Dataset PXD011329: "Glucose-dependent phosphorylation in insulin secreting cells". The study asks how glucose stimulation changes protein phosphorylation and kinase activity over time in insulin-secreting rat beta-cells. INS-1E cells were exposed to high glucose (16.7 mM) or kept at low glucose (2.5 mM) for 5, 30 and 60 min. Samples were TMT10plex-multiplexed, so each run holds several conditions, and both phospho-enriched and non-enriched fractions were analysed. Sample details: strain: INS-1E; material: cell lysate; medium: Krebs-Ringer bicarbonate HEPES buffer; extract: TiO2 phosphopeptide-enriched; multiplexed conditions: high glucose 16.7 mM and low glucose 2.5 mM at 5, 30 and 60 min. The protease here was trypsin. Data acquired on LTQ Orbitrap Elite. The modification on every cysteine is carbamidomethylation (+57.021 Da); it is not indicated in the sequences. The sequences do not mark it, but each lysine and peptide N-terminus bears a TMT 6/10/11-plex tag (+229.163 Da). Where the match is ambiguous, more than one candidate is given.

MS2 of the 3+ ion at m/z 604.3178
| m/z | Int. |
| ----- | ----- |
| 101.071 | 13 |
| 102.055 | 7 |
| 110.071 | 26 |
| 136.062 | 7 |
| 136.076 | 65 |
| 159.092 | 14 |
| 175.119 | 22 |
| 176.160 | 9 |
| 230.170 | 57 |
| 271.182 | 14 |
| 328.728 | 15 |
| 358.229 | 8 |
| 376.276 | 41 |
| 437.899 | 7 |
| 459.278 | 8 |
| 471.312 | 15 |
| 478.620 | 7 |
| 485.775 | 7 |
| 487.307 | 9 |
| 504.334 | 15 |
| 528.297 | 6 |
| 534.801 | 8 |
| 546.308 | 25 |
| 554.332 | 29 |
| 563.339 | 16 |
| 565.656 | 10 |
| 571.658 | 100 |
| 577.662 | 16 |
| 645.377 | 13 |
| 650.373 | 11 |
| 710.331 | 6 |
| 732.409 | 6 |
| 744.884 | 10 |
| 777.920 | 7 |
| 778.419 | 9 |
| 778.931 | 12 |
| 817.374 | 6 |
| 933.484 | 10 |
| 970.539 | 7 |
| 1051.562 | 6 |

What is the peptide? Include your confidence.
GATSVSSGGLGS(ph)PLRR
Confidence in the match: near certain, 98%
Not ruled out: nothing close

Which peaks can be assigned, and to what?
175.119: y1
230.170: intact tag
271.182: y4(2+)
358.229: b2
459.278: b3
528.297: b4-H2O
534.801: y11-H3PO4(2+)
546.308: b4
571.658: parent-H3PO4(3+)
645.377: b5
732.409: b6
933.484: b9

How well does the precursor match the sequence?
The error is +0.8 ppm relative to the theoretical m/z of 604.3173.